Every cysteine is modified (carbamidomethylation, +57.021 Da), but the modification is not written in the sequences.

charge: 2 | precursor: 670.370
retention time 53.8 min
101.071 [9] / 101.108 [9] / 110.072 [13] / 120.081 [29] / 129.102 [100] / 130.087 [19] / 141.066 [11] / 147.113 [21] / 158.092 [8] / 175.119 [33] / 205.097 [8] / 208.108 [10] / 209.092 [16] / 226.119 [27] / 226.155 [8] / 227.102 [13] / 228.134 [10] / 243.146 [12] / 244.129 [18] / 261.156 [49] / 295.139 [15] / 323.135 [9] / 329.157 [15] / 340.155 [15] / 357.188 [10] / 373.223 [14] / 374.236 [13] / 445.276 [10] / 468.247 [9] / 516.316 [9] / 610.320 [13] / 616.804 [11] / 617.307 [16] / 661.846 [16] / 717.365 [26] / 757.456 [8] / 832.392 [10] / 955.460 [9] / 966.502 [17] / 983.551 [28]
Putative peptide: KNNPELQAAINK
ID confidence: 0.99
Could also be: none close
Formula: C57H98N18O19
Organism: Bordetella bronchiseptica
Observed mass: 1338.725 Da
Ion assignments:
101.07	Q immonium
101.11	a1
129.10	y1-H2O
130.09	y1-NH3
147.11	y1
209.09	internal-PE-H2O
226.12	b2-NH3
227.10	internal-PE
228.13	internal-IN
243.15	b2
244.13	y2-NH3
261.16	y2
357.19	b3
374.24	y3
445.28	y4
468.25	internal-PELQ
516.32	y5
610.32	internal-PELQAA
757.46	y7
966.50	b9
983.55	y9

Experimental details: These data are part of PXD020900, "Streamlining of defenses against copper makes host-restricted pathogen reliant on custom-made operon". Source organism: Bordetella bronchiseptica. Sample details: material: cells; medium: Stainer-Scholte medium. Cleaved with trypsin. Instrument = Q Exactive.